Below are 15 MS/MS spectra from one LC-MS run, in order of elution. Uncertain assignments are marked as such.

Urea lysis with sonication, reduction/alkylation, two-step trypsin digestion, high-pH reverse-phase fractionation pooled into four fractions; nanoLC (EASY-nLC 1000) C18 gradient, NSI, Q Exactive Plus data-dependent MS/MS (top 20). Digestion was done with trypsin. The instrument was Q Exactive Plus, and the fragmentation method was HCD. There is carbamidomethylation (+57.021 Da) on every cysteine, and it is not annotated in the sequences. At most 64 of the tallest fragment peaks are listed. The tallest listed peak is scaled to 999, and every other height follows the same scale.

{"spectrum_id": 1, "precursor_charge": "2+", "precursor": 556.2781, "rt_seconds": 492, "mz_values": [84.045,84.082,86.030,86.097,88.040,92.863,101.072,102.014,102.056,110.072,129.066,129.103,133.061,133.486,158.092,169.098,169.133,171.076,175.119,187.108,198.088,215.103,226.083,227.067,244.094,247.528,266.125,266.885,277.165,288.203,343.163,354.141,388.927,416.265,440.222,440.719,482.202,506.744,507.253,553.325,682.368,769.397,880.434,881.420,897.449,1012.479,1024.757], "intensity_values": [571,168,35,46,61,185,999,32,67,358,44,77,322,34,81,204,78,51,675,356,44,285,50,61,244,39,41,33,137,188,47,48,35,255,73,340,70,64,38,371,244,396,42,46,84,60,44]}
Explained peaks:
  175.119 y1
  288.203 y2
  416.265 y3
  553.325 y4
  277.165 y4(2+)
  682.368 y5
  769.397 y6
  897.449 y7
  1012.479 y8
  506.744 y8(2+)
  215.103 b2
  343.163 b3
  158.092 y1-NH3
  880.434 y7-NH3
  440.222 y7-H2O(2+)
  440.719 y7-NH3(2+)
  187.108 a2
  244.094 internal DQ
  266.125 internal HQ
  354.141 internal SEH
  482.202 internal QSEH
  84.045 immonium E-H2O
  86.097 immonium L/I
  88.040 immonium D
  101.072 immonium Q
  102.056 immonium E
  110.072 immonium H
Hits:
1) VDQSEHQIR, probability 99%
Modified residues: none
Chemical formula: C45H74N16O17
Theoretical neutral mass: 1110.5418 Da
Share of listed intensity explained: 79%
Peptide ends: one end was not made by the enzyme

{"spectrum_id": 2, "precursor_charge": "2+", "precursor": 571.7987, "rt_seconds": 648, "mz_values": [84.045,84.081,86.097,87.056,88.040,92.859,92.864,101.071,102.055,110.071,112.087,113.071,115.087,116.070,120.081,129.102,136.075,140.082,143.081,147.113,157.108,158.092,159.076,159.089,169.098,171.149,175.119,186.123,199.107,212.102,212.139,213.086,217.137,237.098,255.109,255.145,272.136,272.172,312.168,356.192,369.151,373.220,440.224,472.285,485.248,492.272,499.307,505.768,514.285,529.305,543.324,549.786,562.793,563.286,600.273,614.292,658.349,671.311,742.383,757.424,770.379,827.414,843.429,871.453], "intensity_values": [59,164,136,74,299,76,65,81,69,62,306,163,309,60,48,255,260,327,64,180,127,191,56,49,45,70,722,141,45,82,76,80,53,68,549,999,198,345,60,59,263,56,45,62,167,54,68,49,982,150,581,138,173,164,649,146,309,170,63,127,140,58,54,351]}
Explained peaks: -
Hits: no reliable match

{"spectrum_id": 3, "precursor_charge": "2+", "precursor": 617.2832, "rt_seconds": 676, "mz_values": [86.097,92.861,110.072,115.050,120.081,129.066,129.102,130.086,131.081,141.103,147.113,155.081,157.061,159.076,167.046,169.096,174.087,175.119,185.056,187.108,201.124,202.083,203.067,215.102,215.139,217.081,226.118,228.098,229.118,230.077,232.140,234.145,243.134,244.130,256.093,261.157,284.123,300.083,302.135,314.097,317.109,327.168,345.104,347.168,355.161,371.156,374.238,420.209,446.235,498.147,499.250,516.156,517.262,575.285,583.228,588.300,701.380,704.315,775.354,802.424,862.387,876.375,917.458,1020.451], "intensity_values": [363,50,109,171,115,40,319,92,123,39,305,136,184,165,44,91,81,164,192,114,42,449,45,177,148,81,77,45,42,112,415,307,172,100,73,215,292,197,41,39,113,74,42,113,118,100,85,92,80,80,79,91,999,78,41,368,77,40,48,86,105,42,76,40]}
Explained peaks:
  147.113 y1
  234.145 y2
  420.209 y4
  517.262 y5
  588.300 y6
  701.380 y7
  802.424 y8
  917.458 y9
  202.083 b2
  317.109 b3
  129.102 y1-H2O
  130.086 y1-NH3
  499.250 y5-H2O
  185.056 b2-NH3
  300.083 b3-NH3
  516.156 b5-NH3
  174.087 a2
  141.103 internal AP-CO
  155.081 internal PG
  169.096 internal AP
  215.139 internal TI
  217.081 internal DT
  226.118 internal APG
  230.077 internal ND
  284.123 internal PGE
  345.104 internal NDD
  355.161 internal APGE
  371.156 internal PGES
  86.097 immonium L/I
Hits:
1) SNDDTIAPGESK, probability 99%
Modified residues: none
Chemical formula: C49H80N14O23
Theoretical neutral mass: 1232.5521 Da
Share of listed intensity explained: 61%
Peptide ends: one end was not made by the enzyme

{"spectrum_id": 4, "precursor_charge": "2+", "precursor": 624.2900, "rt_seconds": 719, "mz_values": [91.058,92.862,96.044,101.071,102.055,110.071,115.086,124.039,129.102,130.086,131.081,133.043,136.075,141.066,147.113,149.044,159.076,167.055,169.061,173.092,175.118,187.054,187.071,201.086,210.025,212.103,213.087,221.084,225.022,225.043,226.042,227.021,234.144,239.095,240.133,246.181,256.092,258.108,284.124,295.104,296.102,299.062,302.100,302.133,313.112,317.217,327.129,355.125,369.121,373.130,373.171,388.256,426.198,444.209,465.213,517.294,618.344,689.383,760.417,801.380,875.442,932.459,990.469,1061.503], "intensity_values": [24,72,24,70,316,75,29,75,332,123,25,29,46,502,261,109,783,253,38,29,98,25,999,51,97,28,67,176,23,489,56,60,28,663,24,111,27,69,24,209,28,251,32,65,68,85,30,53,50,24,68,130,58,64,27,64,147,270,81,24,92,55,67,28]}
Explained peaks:
  147.113 y1
  246.181 y2
  317.217 y3
  388.256 y4
  517.294 y5
  618.344 y6
  689.383 y7
  760.417 y8
  875.442 y9
  932.459 y10
  1061.503 y11
  187.071 b2
  373.130 b4
  129.102 y1-H2O
  130.086 y1-NH3
  169.061 b2-H2O
  355.125 b4-H2O
  159.076 a2
  258.108 internal N(+0.98)AA
  284.124 internal ATE-H2O
  302.100 internal EGN(+0.98)
  302.133 internal ATE
  373.171 internal AATE
  102.055 immonium E
Hits:
1) GEEGN(+0.98)AATEAAVK, probability 99%
Modified residues: deamidation on N5
Chemical formula: C50H82N14O23
Theoretical neutral mass: 1246.5677 Da
Share of listed intensity explained: 51%

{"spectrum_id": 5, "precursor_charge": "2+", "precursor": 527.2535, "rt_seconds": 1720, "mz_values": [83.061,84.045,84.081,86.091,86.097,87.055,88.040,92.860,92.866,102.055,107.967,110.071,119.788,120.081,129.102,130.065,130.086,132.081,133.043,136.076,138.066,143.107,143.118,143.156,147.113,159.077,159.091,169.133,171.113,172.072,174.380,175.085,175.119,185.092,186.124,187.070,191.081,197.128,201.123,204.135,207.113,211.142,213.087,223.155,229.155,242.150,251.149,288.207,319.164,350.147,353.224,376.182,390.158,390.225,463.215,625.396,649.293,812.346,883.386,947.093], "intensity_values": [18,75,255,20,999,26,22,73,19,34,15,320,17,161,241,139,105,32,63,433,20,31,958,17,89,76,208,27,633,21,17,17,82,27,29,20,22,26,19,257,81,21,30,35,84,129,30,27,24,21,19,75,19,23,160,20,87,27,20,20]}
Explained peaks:
  147.113 y1
  204.135 y2
  319.164 y3
  376.182 y4
  463.215 y5
  649.293 y6
  883.386 y8
  171.113 b2
  242.150 b3
  129.102 y1-H2O
  130.086 y1-NH3
  186.124 y2-H2O
  143.118 a2
  350.147 internal YW
  84.081 immonium K-NH3
  86.097 immonium L/I
  88.040 immonium D
  136.076 immonium Y
  159.091 immonium W
Hits:
1) GLAYWSGDGK, probability 75%
2) something unlisted, probability 25%

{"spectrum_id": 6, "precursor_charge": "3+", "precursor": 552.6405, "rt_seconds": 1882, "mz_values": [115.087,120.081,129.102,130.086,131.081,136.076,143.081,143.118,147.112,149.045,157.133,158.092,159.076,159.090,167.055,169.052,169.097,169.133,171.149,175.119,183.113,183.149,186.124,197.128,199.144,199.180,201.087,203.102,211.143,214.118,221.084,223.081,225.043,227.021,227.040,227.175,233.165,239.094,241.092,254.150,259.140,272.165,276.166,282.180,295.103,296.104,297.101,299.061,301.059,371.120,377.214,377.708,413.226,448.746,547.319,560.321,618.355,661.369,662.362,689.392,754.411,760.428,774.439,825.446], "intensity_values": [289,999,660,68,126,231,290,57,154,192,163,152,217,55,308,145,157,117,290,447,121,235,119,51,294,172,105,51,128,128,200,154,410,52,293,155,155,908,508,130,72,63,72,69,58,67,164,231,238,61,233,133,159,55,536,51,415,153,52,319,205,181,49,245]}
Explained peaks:
  175.119 y1
  276.166 y2
  159.076 b2
  754.411 b8
  377.708 b8(2+)
  825.446 b9
  413.226 b9(2+)
  448.746 b10(2+)
  158.092 y1-NH3
  259.140 y2-NH3
  131.081 a2
Hits:
1) ASGKPLAEAAAGAGVQTR via the M+1 peak, probability 65%
2) something unlisted, probability 35%

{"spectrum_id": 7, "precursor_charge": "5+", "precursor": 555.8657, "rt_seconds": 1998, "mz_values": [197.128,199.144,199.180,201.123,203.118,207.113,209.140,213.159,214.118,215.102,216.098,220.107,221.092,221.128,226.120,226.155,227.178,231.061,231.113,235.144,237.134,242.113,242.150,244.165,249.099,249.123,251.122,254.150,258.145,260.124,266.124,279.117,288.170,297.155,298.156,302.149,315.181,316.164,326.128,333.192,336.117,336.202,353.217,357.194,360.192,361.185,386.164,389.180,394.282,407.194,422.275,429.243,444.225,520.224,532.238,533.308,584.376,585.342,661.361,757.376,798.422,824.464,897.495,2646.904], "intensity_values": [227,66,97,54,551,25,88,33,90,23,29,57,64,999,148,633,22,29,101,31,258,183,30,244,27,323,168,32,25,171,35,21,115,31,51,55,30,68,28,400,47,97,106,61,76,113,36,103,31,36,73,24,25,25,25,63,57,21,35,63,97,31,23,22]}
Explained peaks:
  333.192 y2
  533.308 y4
  661.361 y5
  798.422 y6
  897.495 y7
  260.124 b3
  407.194 b4
  315.181 y2-H2O
  316.164 y2-NH3
  242.113 b3-H2O
  389.180 b4-H2O
Hits:
1) SATFM(+15.99)PKPVFGDN(+0.98)GSGMHVHQSIWK, probability 85%
2) SATFMPKPVFGDNGSGM(+15.99)HVHQSIWK via the M+1 peak, probability 5%
Modified residues: oxidation on M5 and deamidation on N13
Chemical formula: C124H183N33O36S2
Theoretical neutral mass: 2774.2945 Da
Share of listed intensity explained: 17%

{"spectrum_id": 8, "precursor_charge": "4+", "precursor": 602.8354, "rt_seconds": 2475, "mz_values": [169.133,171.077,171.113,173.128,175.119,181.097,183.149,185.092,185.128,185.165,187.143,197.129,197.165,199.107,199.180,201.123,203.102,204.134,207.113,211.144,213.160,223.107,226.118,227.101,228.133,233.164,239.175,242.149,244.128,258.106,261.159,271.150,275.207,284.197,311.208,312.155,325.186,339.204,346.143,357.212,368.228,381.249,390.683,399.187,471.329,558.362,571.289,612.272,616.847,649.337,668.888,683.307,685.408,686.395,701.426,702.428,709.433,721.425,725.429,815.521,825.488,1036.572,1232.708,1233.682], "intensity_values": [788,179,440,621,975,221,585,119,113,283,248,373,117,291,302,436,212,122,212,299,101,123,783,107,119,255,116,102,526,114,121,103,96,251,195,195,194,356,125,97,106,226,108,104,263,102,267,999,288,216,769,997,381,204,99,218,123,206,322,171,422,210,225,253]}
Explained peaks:
  275.207 y2
  471.329 y4
  558.362 y5
  721.425 y6
  1036.572 y9
  1232.708 y11
  616.847 y11(2+)
  612.272 b5
  683.307 b6
  390.683 b7(2+)
Hits:
1) (+26.02)-NRAEDAPIGLIPVDSLYSPVKK, probability 35%
2) something unlisted, probability 65%

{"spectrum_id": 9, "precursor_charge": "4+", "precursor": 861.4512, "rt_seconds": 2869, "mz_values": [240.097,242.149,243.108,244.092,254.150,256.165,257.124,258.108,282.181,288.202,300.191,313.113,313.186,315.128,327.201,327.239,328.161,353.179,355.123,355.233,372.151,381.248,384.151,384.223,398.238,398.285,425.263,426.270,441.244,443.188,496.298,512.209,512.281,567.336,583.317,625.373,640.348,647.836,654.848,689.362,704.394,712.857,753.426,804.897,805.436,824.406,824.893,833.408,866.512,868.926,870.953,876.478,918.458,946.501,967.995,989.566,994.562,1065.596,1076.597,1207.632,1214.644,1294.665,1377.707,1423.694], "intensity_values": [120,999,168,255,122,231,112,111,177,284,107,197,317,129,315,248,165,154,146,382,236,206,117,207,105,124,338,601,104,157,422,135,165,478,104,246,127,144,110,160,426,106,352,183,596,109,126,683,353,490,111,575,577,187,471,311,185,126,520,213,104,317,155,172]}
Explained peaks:
  288.202 y2
  967.995 y19(2+)
  242.149 b3
  355.233 b4
  426.270 b5
  625.373 b7
  753.426 b8
  866.512 b9
  994.562 b10
  1065.596 b11
  1377.707 b15-H2O
  327.239 a4
  244.092 internal AGD
  256.165 internal ALA
  257.124 internal QAG
  282.181 internal LAP
  313.186 internal IQA
  315.128 internal AGDA
  327.201 internal ALAA
  328.161 internal AQQ
  355.123 internal GGQ(-17.03)E
  372.151 internal QAGD
  384.223 internal LAAQ
  441.244 internal AQQI
Hits:
1) AVALAAQQIQAGDASIIVAGGQ(-17.03)ESMSLAPHASQLR, probability 15%
2) AVALAAQQIQAGDASIIVAGGQESMSLAPHASQ(-17.03)LR, probability 15%
3) something unlisted, probability 70%
The doubt is over which residue is modified.

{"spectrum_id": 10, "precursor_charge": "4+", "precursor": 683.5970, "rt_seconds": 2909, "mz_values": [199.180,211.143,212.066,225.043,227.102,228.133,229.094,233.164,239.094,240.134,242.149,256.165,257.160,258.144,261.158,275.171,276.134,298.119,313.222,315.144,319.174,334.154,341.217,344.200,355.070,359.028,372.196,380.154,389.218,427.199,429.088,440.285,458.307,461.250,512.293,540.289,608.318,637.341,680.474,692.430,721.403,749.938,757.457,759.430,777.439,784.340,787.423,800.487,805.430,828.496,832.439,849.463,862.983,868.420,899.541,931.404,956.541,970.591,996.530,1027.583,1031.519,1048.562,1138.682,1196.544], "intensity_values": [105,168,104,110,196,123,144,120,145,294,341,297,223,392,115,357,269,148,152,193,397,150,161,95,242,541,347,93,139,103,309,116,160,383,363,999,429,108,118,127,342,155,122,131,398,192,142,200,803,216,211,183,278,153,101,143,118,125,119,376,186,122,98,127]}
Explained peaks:
  275.171 y2
  461.250 y3
  608.318 y4
  721.403 y5
  849.463 y6
  996.530 y7
  372.196 b3
  540.289 b5
  637.341 b6
  319.174 b6(2+)
  805.430 b8
  1031.519 b10
  868.420 b17(2+)
  257.160 y2-H2O
  258.144 y2-NH3
  832.439 y6-NH3
  787.423 b8-H2O
  344.200 a3
  512.293 a5
  777.439 a8
  389.218 internal FQL
Hits:
1) TNRPAPPAPEKDEAGGFFQLFWQK, probability 90%
Modified residues: none
Chemical formula: C127H183N33O35
Theoretical neutral mass: 2730.3554 Da
Share of listed intensity explained: 47%
Peptide ends: one end was not made by the enzyme

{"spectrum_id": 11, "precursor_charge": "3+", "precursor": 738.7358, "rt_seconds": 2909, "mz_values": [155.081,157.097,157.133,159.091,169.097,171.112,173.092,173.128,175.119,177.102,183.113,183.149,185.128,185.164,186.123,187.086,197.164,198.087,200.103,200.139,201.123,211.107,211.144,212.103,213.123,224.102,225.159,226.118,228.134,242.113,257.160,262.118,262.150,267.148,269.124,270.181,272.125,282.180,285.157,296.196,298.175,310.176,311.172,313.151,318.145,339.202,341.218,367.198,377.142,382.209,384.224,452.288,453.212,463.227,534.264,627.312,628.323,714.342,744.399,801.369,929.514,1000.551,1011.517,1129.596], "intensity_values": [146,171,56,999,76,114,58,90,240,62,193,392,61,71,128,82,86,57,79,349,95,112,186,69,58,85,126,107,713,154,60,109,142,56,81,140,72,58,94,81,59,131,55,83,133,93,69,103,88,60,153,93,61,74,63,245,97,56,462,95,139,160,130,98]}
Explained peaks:
  175.119 y1
  463.227 y4
  534.264 y5
  744.399 y7
  929.514 y9
  1000.551 y10
  1129.596 y11
  157.097 b2
  270.181 b3
  384.224 b4
  367.198 b4-NH3
  257.160 internal AGK
  262.118 internal GFG
  272.125 internal VN(+0.98)G
  282.180 internal PLA
  341.218 internal LNI
  377.142 internal N(+0.98)GFG
Hits:
1) GVLNIVN(+0.98)GFGLEAGKPLASSNR, probability 85%
2) something unlisted, probability 15%
Modified residues: deamidation on N7
Chemical formula: C97H160N28O31
Theoretical neutral mass: 2213.1804 Da
Share of listed intensity explained: 25%

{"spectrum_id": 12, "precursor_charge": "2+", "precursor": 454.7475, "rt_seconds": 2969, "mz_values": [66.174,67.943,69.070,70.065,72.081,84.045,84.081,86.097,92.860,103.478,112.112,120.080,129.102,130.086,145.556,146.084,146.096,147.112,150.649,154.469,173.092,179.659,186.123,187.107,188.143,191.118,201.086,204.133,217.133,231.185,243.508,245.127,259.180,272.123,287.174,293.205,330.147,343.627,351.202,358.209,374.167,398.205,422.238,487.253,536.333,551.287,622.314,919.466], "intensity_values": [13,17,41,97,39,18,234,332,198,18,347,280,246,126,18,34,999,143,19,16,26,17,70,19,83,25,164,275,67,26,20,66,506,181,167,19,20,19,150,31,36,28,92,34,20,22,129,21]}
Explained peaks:
  147.112 y1
  204.133 y2
  351.202 y3
  422.238 y4
  622.314 y6
  287.174 b2
  358.209 b3
  487.253 b4
  129.102 y1-H2O
  130.086 y1-NH3
  186.123 y2-H2O
  187.107 y2-NH3
  112.112 a1
  259.180 a2
  173.092 internal AE-CO
  201.086 internal AE
  272.123 internal AEA
  84.045 immonium E-H2O
  84.081 immonium K-NH3
  86.097 immonium L/I
  120.080 immonium F
Hits:
1) (+26.02)-IFAEAFGK, probability 85%
2) something unlisted, probability 15%
Modified residues: an acetaldehyde adduct on the N-terminus
Theoretical neutral mass: 907.4804 Da
Share of listed intensity explained: 64%

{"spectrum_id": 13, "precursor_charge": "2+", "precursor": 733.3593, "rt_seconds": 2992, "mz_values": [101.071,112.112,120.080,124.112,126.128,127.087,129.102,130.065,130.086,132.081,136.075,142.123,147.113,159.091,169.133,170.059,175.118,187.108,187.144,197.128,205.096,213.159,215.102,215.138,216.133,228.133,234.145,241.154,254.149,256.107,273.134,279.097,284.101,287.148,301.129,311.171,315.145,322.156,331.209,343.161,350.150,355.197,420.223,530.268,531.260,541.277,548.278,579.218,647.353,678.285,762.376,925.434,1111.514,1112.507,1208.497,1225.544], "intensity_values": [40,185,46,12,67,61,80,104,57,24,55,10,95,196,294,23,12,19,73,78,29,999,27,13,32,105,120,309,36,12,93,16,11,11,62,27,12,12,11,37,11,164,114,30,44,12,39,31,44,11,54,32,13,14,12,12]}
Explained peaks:
  147.113 y1
  234.145 y2
  420.223 y3
  548.278 y4
  647.353 y5
  762.376 y6
  925.434 y7
  1111.514 y8
  241.154 b2
  355.197 b3
  541.277 b4
  129.102 y1-H2O
  130.086 y1-NH3
  216.133 y2-H2O
  530.268 y4-H2O
  531.260 y4-NH3
  213.159 a2
  187.108 internal DV-CO
  215.102 internal DV
  228.133 internal LN
  273.134 internal NW-CO
  279.097 internal YD
  287.148 internal QW-CO
  301.129 internal NW
  315.145 internal QW
  322.156 internal WY-CO
  343.161 internal DVQ
  350.150 internal WY
  579.218 internal NWYD
  101.071 immonium Q
  136.075 immonium Y
  159.091 immonium W
Hits:
1) (+26.02)-TLNWYDVQWSK, probability 85%
2) something unlisted, probability 15%
Modified residues: an acetaldehyde adduct on the N-terminus
Theoretical neutral mass: 1464.7038 Da
Share of listed intensity explained: 72%

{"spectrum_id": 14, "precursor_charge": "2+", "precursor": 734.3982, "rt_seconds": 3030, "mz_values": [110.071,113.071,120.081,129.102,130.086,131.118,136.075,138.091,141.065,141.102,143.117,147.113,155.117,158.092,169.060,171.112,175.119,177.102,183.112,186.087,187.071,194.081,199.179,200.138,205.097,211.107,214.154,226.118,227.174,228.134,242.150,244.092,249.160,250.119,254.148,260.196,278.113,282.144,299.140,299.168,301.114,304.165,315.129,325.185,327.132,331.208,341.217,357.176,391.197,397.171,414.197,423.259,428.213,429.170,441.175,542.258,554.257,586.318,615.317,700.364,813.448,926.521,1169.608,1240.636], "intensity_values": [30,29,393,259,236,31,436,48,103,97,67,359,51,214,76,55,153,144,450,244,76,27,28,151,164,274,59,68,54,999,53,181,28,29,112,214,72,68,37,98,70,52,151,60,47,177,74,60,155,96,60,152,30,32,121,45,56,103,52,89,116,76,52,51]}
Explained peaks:
  147.113 y1
  260.196 y2
  423.259 y3
  586.318 y4
  700.364 y5
  813.448 y6
  1169.608 y9
  228.134 b2
  299.168 b3
  414.197 b4
  542.258 b5
  129.102 y1-H2O
  130.086 y1-NH3
  211.107 b2-NH3
  282.144 b3-NH3
  397.171 b4-NH3
  200.138 a2
  158.092 internal NA-CO
  186.087 internal NA
  187.071 internal AD
  199.179 internal IL-CO
  214.154 internal QI-CO
  227.174 internal IL
  242.150 internal QI
  244.092 internal DQ
  250.119 internal NY-CO
  278.113 internal NY
  299.140 internal YY-CO
  301.114 internal NAD
  315.129 internal ADQ
  327.132 internal YY
  341.217 internal ILN
  357.176 internal DQI
  391.197 internal LNY
  428.213 internal ADQI
  429.170 internal NADQ
  441.175 internal NYY
  554.257 internal LNYY
  136.075 immonium Y
Hits:
1) LNADQILNYYIK, probability 75%
2) something unlisted, probability 25%

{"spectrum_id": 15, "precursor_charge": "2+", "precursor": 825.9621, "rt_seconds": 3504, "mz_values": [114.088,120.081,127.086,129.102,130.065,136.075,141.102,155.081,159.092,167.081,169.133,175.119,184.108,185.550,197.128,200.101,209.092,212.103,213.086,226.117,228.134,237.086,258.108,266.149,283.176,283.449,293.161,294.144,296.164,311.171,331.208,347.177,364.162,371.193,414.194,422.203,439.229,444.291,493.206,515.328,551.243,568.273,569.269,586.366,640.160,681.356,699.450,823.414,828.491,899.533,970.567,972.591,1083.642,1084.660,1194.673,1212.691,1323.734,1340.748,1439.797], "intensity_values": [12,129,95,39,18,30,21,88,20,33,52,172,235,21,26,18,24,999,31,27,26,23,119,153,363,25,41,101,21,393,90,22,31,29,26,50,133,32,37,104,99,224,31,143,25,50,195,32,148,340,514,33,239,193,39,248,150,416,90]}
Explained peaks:
  175.119 y1
  331.208 y3
  444.291 y4
  515.328 y5
  586.366 y6
  699.450 y7
  828.491 y8
  899.533 y9
  970.567 y10
  1083.642 y11
  1212.691 y12
  1340.748 y13
  212.103 b2
  311.171 b3
  439.229 b4
  568.273 b5
  681.356 b6
  1194.673 y12-H2O
  1323.734 y13-NH3
  293.161 b3-H2O
  294.144 b3-NH3
  422.203 b4-NH3
  551.243 b5-NH3
  184.108 a2
  283.176 a3
  228.134 internal VQ
  258.108 internal QE
  371.193 internal QEL
Hits:
1) (+26.02)-NAVQELAAELAALGVR, probability 80%
2) something unlisted, probability 20%